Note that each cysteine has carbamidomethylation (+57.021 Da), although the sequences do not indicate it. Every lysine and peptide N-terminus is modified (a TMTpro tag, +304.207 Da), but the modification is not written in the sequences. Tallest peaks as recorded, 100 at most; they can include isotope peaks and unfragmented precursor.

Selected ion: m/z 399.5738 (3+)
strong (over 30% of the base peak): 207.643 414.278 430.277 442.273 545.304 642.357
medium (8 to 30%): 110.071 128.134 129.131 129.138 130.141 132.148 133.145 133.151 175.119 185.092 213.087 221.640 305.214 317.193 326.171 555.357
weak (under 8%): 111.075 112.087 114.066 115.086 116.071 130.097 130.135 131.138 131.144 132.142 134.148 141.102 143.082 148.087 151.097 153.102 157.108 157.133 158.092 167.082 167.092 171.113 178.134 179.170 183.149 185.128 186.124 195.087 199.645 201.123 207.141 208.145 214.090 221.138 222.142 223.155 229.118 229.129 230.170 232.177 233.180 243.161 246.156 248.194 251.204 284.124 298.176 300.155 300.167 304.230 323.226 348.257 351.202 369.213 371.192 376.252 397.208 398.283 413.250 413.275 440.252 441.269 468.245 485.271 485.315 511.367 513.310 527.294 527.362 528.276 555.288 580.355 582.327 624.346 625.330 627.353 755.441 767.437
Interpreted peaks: 110.071 = imm. H, 111.075 = imm. H iso1, 112.087 = imm. R-NH3, 115.086 = internal AA-CO, 128.134 = reporter ion, 129.131 = reporter ion, 129.138 = reporter ion, 130.135 = reporter ion, 130.141 = reporter ion, 131.138 = reporter ion, 131.144 = reporter ion, 132.142 = reporter ion, 132.148 = reporter ion, 133.145 = reporter ion, 133.151 = reporter ion, 134.148 = reporter ion, 143.082 = internal AA, 157.108 = y1-H2O, 157.133 = internal LA-CO, 158.092 = y1-NH3, 175.119 = y1, 185.092 = internal PD-CO, 185.128 = internal LA, 201.123 = internal DL-CO, 213.087 = internal PD, 214.090 = internal PD iso1, 221.640 = b1 2+, 222.142 = b1 2+ iso1, 229.118 = internal DL, 229.129 = y2-NH3, 246.156 = y2, 300.155 = internal DLA, 300.167 = y3-NH3, 305.214 = tag ion, 317.193 = y3, 326.171 = internal LPD, 371.192 = internal DLAA, 397.208 = internal PDLA, 413.250 = y4-NH3, 414.278 = a1, 430.277 = y4, 442.273 = b1, 468.245 = internal PDLAA, 527.294 = y5-H2O, 527.362 = a2, 528.276 = y5-NH3, 545.304 = y5, 555.357 = b2, 624.346 = y6-H2O, 625.330 = y6-NH3, 642.357 = y6, 755.441 = y7, 767.437 = b4
Interpretation: HLPDLAAR
Probability correct: 99%
Chemical formula: C47[13C]7H90N14[15N]2O14
Monoisotopic mass: 1195.6998 Da
Backbone bonds with an ion: 7 of 7
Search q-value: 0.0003
Measured neutral mass: 1195.700 Da

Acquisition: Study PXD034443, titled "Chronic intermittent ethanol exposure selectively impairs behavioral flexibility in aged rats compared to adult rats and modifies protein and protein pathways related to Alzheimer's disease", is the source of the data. The sample was obtained from Rattus norvegicus. Experimental condition: material: hippocampus; time: aged (70 weeks old at start); tmt mix: ethanol gavage and water gavage rats; fraction: 2. The digest was prepared with trypsin. Acquisition instrument: Q Exactive HF.